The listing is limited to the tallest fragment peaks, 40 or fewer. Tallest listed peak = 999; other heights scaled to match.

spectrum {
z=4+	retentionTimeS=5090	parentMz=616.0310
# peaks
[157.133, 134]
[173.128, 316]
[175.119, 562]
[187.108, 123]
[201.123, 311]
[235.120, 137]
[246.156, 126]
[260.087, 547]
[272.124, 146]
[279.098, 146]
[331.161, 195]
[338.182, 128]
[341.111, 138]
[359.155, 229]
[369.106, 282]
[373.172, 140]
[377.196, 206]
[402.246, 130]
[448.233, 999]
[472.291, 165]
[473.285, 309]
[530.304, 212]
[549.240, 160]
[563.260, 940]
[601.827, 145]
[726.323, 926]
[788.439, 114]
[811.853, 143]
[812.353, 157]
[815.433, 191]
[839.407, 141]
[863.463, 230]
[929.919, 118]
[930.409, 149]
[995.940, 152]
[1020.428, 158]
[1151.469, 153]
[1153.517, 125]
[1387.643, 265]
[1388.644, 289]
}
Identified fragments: 175.119 [y(1) +R] | 246.156 [y(2) +A] | 377.196 [y(3) +M] | 448.233 [y(4) +A] | 563.260 [y(5) +D] | 726.323 [y(6) +Y] | 839.407 [y(7) +I] | 1387.643 [y(13)] | 929.919 [y(17)²⁺] | 201.123 [b(2) +IS] | 373.172 [b(4) +GD] | 811.853 [b(16)²⁺] | 173.128 [a(2)] | 235.120 [int HP] | 260.087 [int SGD] | 272.124 [int GDV] | 279.098 [int YD] | 359.155 [int SGDV] | 549.240 [int PHGDAA] | 812.353 [b(16)²⁺+i] | 1388.644 [y(13)+i]
Candidate: ISGDVMGNYHPHGDAAIYDAMAR
P(correct): 99%
Chemical formula: C105H157N31O34S2 | Calculated mass: 2460.0951 Da | Precursor error: -0.1 ppm | Share of listed intensity explained: 68% | Bond coverage: 11 of 22 | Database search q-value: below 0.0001 | Protein match: DNA topoisomerase 4 subunit A (parC, Q5LVH5) | Protein's organism: Ruegeria pomeroyi | Neutral mass: 2460.095 Da | Residues the ladder does not order: I1-S2, G3-D4, V5-M6, G7-H10, P11-A16

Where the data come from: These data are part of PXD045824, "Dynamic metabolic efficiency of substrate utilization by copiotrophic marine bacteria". Species listed for the study: Alteromonas macleodii and Ruegeria pomeroyi DSS-3. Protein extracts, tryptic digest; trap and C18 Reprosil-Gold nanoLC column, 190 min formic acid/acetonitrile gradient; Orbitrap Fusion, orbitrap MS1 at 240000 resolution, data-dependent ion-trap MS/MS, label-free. Sample details: strain: DSS-3; material: cells; medium: glucose + acetate. Digestion enzyme: trypsin. Data acquired on Orbitrap Fusion.